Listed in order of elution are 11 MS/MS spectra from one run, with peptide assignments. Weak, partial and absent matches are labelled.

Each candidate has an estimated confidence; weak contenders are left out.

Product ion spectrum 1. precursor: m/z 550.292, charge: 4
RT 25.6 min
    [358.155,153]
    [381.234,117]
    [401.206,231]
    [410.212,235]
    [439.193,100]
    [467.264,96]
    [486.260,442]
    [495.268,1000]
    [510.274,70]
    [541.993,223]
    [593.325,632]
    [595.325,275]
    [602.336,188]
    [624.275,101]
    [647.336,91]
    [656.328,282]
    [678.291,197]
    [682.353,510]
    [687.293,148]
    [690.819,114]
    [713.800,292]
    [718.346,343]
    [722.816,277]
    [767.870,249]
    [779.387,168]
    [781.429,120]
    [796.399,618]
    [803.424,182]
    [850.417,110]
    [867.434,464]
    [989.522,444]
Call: AHTISHATLGLTQANSVDHPK
Confidence in the match: 90%
Alternatives: -
Elemental formula: C94H152N30O31; Precursor neutral mass: 2197.139 Da
Annotation: y_3 = 381.234 | b_8-H2O^2 = 401.206 | b_8^2 = 410.212 | b_10-H2O^2 = 486.260 | b_10^2 = 495.268 | b_5 = 510.274 | b_12-H2O^2 = 593.325 | y_5 = 595.325 | b_12^2 = 602.336 | b_6 = 647.336 | y_6 = 682.353 | y_7-NH3 = 779.387 | y_7 = 796.399 | y_8-NH3 = 850.417 | y_8 = 867.434 | b_10 = 989.522

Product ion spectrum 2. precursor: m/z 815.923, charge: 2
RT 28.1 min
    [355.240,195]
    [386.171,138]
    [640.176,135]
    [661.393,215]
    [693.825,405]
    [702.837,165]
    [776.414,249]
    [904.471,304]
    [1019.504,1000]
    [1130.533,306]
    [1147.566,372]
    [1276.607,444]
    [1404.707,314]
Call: IIQEQN(deam)GADSNTLVK
Confidence in the match: 99%
Alternatives: -
Elemental formula: C68H115N19O27; Precursor neutral mass: 1629.831 Da
Annotation: b_3 = 355.240 | internal-QEQ = 386.171 | y_6 = 661.393 | y_13-H2O^2 = 693.825 | y_13^2 = 702.837 | y_7 = 776.414 | y_9 = 904.471 | y_10 = 1019.504 | y_11-NH3 = 1130.533 | y_11 = 1147.566 | y_12 = 1276.607

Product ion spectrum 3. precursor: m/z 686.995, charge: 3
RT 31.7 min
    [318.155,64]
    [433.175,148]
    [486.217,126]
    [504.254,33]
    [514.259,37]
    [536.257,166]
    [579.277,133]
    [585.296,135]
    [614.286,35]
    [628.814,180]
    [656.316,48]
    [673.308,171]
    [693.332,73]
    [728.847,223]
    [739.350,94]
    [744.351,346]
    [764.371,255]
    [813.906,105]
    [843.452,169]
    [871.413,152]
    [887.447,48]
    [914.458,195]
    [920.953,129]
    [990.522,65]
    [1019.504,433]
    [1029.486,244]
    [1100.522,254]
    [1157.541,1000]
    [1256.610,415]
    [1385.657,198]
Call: AM(ox)VDVAAEVGADAVAHGC(pam)TGK
Confidence in the match: 70%
Alternatives: other, 30%
Precursor neutral mass: 2057.963 Da
Annotation: b_4 = 433.175 | y_5 = 536.257 | y_12^2 = 579.277 | y_13^2 = 628.814 | b_7-H2O = 656.316 | y_6 = 673.308 | y_14^2 = 693.332 | y_15^2 = 728.847 | y_7 = 744.351 | y_16^2 = 764.371 | y_17^2 = 813.906 | y_18^2 = 871.413 | y_9 = 914.458 | y_19^2 = 920.953 | y_10 = 1029.486 | y_11 = 1100.522 | y_12 = 1157.541 | y_13 = 1256.610 | y_14 = 1385.657

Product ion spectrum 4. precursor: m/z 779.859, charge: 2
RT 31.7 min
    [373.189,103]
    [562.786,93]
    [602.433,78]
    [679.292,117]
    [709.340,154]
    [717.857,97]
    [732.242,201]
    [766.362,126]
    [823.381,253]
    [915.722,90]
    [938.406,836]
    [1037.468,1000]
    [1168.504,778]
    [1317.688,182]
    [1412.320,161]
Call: GVSFMVDNC(cam)STTAR(me)
Confidence in the match: 35%
Alternatives: other, 65%
Precursor neutral mass: 1557.703 Da
Annotation: b_4-H2O = 373.189 | y_6 = 709.340 | y_7 = 823.381 | y_8 = 938.406 | y_9 = 1037.468 | y_10 = 1168.504

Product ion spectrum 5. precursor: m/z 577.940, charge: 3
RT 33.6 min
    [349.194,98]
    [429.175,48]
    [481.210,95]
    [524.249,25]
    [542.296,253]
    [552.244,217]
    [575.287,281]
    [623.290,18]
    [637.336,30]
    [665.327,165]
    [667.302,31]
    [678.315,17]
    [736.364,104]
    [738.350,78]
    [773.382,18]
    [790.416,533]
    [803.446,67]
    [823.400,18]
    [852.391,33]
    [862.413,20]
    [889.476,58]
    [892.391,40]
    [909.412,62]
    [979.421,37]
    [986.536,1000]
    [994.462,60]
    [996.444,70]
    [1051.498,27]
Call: DLHDAIASGNYPEW(ox)K
Confidence in the match: 70%
Alternatives: other, 30%
Precursor neutral mass: 1730.798 Da
Annotation: y_2 = 349.194 | b_4 = 481.210 | a_5 = 524.249 | b_5 = 552.244 | y_4 = 575.287 | a_6 = 637.336 | b_6 = 665.327 | b_7 = 736.364 | y_5 = 738.350 | b_8 = 823.400 | y_6 = 852.391 | b_9-H2O = 862.413 | y_7-NH3 = 892.391 | y_7 = 909.412 | y_8-NH3 = 979.421 | b_10 = 994.462 | y_8 = 996.444

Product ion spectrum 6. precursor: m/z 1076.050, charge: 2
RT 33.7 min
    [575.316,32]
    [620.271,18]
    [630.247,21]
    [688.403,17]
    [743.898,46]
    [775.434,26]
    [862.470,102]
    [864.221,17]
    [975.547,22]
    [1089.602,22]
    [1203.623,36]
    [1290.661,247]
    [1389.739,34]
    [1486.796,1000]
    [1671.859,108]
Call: YTTNGGAPVSNNISSLTIGER
Confidence in the match: 90%
Alternatives: -
Elemental formula: C90H147N27O34; Precursor neutral mass: 2150.085 Da
Annotation: y_5 = 575.316 | y_6 = 688.403 | y_14^2 = 743.898 | y_7 = 775.434 | y_8 = 862.470 | y_9 = 975.547 | y_10 = 1089.602 | y_11 = 1203.623 | y_12 = 1290.661 | y_13 = 1389.739 | y_14 = 1486.796 | y_17 = 1671.859

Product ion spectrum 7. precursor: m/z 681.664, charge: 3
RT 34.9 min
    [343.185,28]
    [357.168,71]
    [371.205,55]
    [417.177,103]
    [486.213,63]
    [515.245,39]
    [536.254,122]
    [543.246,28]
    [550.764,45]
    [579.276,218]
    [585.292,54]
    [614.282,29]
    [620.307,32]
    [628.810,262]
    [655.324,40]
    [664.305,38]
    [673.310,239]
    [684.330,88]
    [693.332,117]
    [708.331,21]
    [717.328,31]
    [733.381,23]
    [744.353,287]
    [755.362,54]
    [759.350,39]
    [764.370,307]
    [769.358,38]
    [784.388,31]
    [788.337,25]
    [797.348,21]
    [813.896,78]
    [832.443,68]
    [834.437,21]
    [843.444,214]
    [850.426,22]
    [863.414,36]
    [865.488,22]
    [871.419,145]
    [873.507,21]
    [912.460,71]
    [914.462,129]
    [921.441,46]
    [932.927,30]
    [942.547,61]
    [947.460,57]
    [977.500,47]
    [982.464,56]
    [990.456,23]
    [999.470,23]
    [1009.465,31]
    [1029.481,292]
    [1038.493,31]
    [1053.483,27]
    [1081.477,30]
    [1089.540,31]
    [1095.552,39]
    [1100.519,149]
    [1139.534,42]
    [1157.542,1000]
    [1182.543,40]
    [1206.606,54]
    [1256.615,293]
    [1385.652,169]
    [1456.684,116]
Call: AMVDVAAEVGADAVAHGC(pam)TGK
Confidence in the match: 70%
Alternatives: other, 30%
Precursor neutral mass: 2041.970 Da
Annotation: b_4 = 417.177 | y_10^2 = 515.245 | y_5 = 536.254 | y_11^2 = 550.764 | y_12^2 = 579.276 | y_13^2 = 628.810 | y_6 = 673.310 | y_14-H2O^2 = 684.330 | y_14^2 = 693.332 | y_7 = 744.353 | y_16-H2O^2 = 755.362 | y_16^2 = 764.370 | b_8-H2O = 769.358 | y_17^2 = 813.896 | y_18^2 = 871.419 | y_9 = 914.462 | y_10 = 1029.481 | y_11 = 1100.519 | y_12-H2O = 1139.534 | y_12 = 1157.542 | b_13-H2O = 1182.543 | y_13 = 1256.615 | y_14 = 1385.652 | y_15 = 1456.684

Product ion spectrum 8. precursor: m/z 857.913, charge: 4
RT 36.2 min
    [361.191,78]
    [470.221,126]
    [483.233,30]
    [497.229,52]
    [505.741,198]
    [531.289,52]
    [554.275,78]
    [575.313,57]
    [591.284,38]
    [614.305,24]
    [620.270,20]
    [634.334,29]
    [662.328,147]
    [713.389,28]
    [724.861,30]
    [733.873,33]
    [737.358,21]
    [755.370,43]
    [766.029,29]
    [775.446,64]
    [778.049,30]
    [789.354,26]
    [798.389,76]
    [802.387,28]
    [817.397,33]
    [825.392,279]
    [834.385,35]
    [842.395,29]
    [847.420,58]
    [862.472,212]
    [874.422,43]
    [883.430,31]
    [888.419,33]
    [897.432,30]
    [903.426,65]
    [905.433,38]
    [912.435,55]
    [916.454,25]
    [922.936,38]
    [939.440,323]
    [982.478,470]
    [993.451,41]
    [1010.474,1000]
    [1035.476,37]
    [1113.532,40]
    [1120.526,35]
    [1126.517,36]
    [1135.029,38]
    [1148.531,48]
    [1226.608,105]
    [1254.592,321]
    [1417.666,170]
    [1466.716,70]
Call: unknown
Precursor neutral mass: 3427.623 Da

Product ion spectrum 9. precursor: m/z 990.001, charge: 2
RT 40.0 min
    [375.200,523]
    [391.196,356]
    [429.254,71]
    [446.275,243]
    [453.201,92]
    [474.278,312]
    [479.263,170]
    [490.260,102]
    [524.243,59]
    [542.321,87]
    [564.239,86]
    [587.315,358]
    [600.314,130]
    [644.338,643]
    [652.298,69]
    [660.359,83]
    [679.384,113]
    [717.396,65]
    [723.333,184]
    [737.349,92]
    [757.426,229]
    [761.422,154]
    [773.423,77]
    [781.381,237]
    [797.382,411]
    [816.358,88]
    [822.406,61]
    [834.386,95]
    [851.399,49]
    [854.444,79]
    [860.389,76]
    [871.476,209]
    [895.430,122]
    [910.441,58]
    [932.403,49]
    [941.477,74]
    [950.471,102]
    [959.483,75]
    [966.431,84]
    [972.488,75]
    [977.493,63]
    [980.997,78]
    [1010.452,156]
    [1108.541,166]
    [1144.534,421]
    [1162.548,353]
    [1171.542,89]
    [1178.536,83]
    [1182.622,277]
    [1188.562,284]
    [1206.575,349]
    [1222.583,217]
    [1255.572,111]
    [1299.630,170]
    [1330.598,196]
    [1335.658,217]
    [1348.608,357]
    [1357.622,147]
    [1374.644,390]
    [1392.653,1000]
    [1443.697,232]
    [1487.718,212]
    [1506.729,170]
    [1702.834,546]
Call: IFNVLGEPVDNLGPVDTR + an aluminium ion in place of three protons (+23.958 Da) (site open)
Confidence in the match: 90%
Alternatives: -
Protein match: ATP synthase subunit beta, chloroplastic (atpB, P19366); Precursor neutral mass: 1977.987 Da
Annotation: b_3 = 375.200 | y_3 = 391.196 | a_4 = 446.275 | b_4 = 474.278 | y_4 = 490.260 | y_5 = 587.315 | y_6 = 644.338 | y_7 = 757.426 | b_7 = 773.423 | y_16-NH3^2 = 851.399 | y_8-NH3 = 854.444 | y_8 = 871.476 | precursor-H2O^2 = 980.997 | y_9 = 1010.452 | b_10 = 1108.541 | y_11-H2O = 1188.562 | y_11 = 1206.575 | b_11 = 1222.583 | b_12 = 1335.658 | b_13-H2O = 1374.644 | b_13 = 1392.653 | y_14-H2O = 1487.718

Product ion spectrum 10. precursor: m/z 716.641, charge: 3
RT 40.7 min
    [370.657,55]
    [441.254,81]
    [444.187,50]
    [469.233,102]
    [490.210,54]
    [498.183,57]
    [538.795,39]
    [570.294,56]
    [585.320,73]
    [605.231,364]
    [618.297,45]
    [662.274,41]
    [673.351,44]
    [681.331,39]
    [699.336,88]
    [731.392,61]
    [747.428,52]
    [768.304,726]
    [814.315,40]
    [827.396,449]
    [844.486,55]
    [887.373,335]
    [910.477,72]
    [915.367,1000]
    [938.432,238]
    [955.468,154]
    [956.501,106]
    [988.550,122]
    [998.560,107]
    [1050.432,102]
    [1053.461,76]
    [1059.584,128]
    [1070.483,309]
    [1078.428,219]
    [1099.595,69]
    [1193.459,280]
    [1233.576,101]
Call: DRW(diox)DYFYDQGAEEFFK
Confidence in the match: 85%
Alternatives: other, 15%
Elemental formula: C100H126N22O32; Precursor neutral mass: 2146.901 Da
Annotation: y_3 = 441.254 | y_8-H2O^2 = 469.233 | b_3 = 490.210 | y_4 = 570.294 | b_4 = 605.231 | y_5-H2O = 681.331 | y_5 = 699.336 | b_5 = 768.304 | y_7 = 827.396 | a_6 = 887.373 | b_6 = 915.367 | y_8-NH3 = 938.432 | y_8 = 955.468 | a_7 = 1050.432 | y_9-NH3 = 1053.461 | y_9 = 1070.483 | b_7 = 1078.428 | b_8 = 1193.459

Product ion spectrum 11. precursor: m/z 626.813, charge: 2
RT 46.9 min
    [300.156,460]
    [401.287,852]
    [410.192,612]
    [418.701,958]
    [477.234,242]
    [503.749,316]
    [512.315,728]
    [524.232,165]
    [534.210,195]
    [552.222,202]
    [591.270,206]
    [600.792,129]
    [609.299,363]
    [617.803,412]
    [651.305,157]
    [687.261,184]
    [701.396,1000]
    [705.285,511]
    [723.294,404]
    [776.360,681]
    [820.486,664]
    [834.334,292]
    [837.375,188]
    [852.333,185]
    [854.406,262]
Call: DLAVEGNEIIR + an aluminium ion in place of three protons (+23.958 Da) (site open)
Confidence in the match: 90%
Alternatives: -
Protein match: Ribulose bisphosphate carboxylase large chain (rbcL, O03042); Precursor neutral mass: 1251.611 Da
Annotation: b_3 = 300.156 | y_3 = 401.287 | y_7-H2O^2 = 418.701 | y_8^2 = 477.234 | y_9-H2O^2 = 503.749 | y_4-H2O = 512.315 | a_5 = 524.232 | b_5-H2O = 534.210 | b_5 = 552.222 | precursor-H2O^2 = 617.803 | y_6 = 701.396 | b_7-H2O = 705.285 | b_7 = 723.294 | b_8-H2O = 834.334 | y_7-NH3 = 837.375 | b_8 = 852.333 | y_7 = 854.406

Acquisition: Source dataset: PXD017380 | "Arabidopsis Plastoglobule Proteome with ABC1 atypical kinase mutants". The specimen is from Arabidopsis thaliana. Experimental condition: strain: Col-0; time: 2.5 weeks growth; medium: soil, 16 hour photoperiod. Peptides were produced with trypsin as the protease. Instrument: Q Exactive.